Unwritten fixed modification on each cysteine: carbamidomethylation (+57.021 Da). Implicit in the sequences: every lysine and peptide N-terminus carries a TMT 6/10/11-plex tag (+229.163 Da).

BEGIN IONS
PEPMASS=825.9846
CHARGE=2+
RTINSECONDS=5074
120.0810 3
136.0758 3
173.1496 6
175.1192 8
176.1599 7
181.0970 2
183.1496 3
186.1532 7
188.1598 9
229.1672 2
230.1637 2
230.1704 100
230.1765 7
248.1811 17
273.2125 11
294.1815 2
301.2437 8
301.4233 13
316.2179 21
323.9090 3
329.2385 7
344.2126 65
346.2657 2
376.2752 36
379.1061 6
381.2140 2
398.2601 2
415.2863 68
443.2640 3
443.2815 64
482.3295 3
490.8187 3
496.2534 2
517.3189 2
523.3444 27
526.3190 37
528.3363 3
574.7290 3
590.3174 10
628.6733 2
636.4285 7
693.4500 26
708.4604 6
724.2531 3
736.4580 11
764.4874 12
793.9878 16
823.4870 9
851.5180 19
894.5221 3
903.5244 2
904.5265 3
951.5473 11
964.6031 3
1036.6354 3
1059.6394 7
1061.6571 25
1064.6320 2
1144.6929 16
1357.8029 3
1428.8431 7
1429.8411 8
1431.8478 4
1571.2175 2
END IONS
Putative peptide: NVM[+15.9949]PLSAGLFK
Conf.: 99%
Molecular formula: C70[13C]8H129N15[15N]2O19S
Calculated mass: 1649.9580 Da
Mass error: -2.1 ppm
Matched intensity: 75%
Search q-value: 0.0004
Protein: Ryanodine receptor 2 (Ryr2, E9Q401)
Residues: 1563-1573
Protein's organism: Mus musculus
Precursor neutral mass: 1649.955 Da
Fragment annotation: 230.1704: whole tag, 415.2863: a2, 344.2126: b1, 443.2815: b2, 526.3190: b3-CH4SO, 376.2752: y1, 523.3444: y2, 693.4500: y4, 1061.6571: y8, 316.2179: a1, 851.5180: y6, 793.9878: prec-CH4SO++, 1144.6929: y9-CH4SO, 764.4874: y5, 951.5473: b8-CH4SO, 736.4580: b5-CH4SO, 590.3174: b3, 823.4870: b6-CH4SO, 636.4285: y3, 894.5221: b7-CH4SO, 120.0810: imm(F), 964.6031: y7, 1064.6320: b9-CH4SO

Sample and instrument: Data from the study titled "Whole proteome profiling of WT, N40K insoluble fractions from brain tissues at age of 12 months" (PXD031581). The sample was taken from Mus musculus. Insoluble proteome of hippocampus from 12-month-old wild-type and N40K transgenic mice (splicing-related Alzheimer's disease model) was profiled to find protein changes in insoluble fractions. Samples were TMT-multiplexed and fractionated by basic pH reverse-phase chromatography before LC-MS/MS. The protease here was trypsin. Instrument used: Q Exactive HF. Fragmentation used: HCD.